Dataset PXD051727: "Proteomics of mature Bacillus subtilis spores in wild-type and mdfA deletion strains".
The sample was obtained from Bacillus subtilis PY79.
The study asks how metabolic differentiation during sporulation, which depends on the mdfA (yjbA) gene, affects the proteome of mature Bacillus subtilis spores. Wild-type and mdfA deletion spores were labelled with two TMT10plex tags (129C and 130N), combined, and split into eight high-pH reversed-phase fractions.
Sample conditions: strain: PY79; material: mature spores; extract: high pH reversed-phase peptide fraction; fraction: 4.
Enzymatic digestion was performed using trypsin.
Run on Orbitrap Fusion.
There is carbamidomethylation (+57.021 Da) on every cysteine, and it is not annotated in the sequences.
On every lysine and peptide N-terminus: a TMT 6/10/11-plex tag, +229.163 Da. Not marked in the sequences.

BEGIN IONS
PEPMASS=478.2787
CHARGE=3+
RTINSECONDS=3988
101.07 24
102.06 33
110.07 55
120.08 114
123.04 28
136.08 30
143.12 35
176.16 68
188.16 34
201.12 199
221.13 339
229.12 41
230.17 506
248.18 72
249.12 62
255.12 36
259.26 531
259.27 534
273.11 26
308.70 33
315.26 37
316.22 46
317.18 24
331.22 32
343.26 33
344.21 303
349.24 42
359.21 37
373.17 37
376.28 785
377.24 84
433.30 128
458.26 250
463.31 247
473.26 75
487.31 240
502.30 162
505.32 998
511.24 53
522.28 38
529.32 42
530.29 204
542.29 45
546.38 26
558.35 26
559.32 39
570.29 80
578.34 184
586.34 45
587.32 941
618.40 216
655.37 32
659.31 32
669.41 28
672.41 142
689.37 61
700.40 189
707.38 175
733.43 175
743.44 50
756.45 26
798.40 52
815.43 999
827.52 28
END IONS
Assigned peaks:
376.28: y_1
505.32: y_2
618.40: y_3
733.43: y_4
344.21: b_1
530.29: b_2
587.32: b_3
700.40: b_4
815.43: b_5
487.31: y_2-18
570.29: b_3-17
798.40: b_5-17
316.22: a_1
502.30: a_2
559.32: a_3
672.41: a_4
201.12: LD-28 internal
229.12: LD internal
102.06: immonium E
230.17: intact tag
Peptide candidates:
1. NWGLDIEK (0.99)
Formula: C60[13C]8H107N13[15N]2O18
Theoretical neutral mass: 1431.8128 Da
Precursor error: +1.1 ppm
Explained intensity: 62%
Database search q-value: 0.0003
Measured neutral mass: 1431.814 Da
Stretches of unproven order: none